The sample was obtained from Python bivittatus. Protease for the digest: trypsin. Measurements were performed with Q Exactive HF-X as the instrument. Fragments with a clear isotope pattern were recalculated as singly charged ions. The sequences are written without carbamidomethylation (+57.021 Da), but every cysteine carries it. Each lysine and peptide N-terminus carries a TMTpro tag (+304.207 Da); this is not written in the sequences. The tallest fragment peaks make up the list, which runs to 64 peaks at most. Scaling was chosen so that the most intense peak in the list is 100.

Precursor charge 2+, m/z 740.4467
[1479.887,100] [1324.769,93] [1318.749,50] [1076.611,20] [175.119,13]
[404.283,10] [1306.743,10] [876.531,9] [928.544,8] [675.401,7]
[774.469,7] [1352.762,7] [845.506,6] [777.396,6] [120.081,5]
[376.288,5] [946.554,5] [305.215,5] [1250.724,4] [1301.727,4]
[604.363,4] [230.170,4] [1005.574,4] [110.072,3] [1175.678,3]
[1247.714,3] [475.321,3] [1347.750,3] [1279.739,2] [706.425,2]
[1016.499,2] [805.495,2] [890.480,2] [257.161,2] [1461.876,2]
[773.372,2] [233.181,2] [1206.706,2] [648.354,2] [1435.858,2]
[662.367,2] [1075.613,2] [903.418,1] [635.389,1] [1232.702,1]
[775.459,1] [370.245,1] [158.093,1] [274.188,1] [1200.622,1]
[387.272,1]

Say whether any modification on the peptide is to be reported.
The answer is no.

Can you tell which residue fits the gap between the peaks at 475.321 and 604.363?
With a residue mass of 129.043, glutamate (E) matches the gap of 129.042.

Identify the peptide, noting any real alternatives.
VAEAVATFLVR
Posterior probability: 99%

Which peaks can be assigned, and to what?
120.081 imm. F; 158.093 y1-NH3; 175.119 y1; 257.161 y2-NH3; 274.188 y2; 305.215 cleaved tag; 370.245 y3-NH3; 376.288 a1; 387.272 y3; 404.283 b1; 475.321 b2; 604.363 b3; 635.389 y5; 675.401 b4; 706.425 y6; 774.469 b5; 805.495 y7; 845.506 b6; 876.531 y8; 928.544 b7-H2O; 946.554 b7; 1005.574 y9; 1075.613 b8-H2O; 1076.611 y10; 1206.706 b9; 1479.887 parent

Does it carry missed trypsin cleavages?
No missed cleavages.

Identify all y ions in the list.
y1, y2, y3, y5, y6, y7, y8, y9 and y10.

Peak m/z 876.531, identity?
At m/z 876.531: y8, corresponding to the last 8 residues (AVATFLVR), charge 1+.